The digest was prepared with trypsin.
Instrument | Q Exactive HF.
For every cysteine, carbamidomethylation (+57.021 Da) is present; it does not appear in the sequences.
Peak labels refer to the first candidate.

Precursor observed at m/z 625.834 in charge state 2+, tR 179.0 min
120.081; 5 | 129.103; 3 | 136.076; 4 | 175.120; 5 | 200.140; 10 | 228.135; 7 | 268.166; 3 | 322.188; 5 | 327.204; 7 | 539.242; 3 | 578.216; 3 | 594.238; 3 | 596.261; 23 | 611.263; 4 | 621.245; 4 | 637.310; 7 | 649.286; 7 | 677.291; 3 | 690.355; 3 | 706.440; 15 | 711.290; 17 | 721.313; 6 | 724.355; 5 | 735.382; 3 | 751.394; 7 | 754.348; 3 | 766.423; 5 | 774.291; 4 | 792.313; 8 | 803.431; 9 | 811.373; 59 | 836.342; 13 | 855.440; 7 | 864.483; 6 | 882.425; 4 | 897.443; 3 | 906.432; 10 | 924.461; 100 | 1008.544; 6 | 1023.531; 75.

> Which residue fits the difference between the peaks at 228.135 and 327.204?
With a residue mass of 99.068, valine (V) matches the gap of 99.069.

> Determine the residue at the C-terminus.
Arginine, symbol R.

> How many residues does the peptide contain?
10 residues.

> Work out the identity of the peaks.
175.12: y1
322.19: y2
611.26: y4
724.36: y5
811.37: y6
924.46: y7
1023.53: y8
228.14: b2
327.20: b3
594.24: y4-NH3
200.14: a2
120.08: immonium F

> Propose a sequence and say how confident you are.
{"NLVLSICEFR": "very strong"}

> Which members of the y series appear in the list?
y1, y2, y4, y5, y6, y7 and y8.